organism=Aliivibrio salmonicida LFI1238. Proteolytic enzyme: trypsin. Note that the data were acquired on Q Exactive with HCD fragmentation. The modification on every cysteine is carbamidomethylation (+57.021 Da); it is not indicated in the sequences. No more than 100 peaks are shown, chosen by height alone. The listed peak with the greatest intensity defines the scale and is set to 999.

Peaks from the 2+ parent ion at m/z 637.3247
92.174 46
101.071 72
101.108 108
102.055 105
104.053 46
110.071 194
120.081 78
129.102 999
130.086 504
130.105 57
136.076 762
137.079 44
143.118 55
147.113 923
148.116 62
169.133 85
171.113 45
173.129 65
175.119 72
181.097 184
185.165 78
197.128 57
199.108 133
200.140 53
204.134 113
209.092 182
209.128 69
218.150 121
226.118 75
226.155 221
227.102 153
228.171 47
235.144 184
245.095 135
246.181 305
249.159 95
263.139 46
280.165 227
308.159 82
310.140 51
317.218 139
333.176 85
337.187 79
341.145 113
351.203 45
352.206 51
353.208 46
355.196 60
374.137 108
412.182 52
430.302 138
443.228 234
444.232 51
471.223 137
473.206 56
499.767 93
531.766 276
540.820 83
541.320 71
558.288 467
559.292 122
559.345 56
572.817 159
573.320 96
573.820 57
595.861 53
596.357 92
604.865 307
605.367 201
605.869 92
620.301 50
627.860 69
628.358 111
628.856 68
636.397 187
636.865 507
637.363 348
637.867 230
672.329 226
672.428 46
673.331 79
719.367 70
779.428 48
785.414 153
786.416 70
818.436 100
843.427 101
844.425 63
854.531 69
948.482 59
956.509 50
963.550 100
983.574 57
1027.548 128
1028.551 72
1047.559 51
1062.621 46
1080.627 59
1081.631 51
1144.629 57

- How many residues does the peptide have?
  11 residues long.

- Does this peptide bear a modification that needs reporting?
  Negative.

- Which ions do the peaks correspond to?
  - 101.071: imm Q
- 101.108: imm K
- 102.055: a1
- 129.102: y1-H2O
- 130.086: y1-NH3
- 130.105: y1-H2O iso1
- 136.076: imm Y
- 137.079: imm Y iso1
- 147.113: y1
- 148.116: y1 iso1
- 199.108: a2
- 200.140: y2-H2O
- 209.092: b2-H2O
- 218.150: y2
- 227.102: b2
- 308.159: b3-H2O
- 333.176: y3
- 341.145: int PQD
- 412.182: int PQDA
- 443.228: y4-H2O
- 444.232: y4-H2O iso1
- 471.223: b4-H2O
- 558.288: y5
- 559.292: y5 iso1
- 672.329: y6
- 673.331: y6 iso1
- 785.414: y7
- 786.416: y7 iso1
- 948.482: y8

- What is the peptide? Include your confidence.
  EPVYLNPQDAK [confident]
Probably mixed in: KPEM(ox)VIELAVK (2+, m/z 636.86): b2 226.155, y2 246.181, y3 317.218, b3 355.196, y4 430.302, y5 559.345, y6 672.428, b7 843.427, b8 956.509, b9 1027.548, y10 1144.629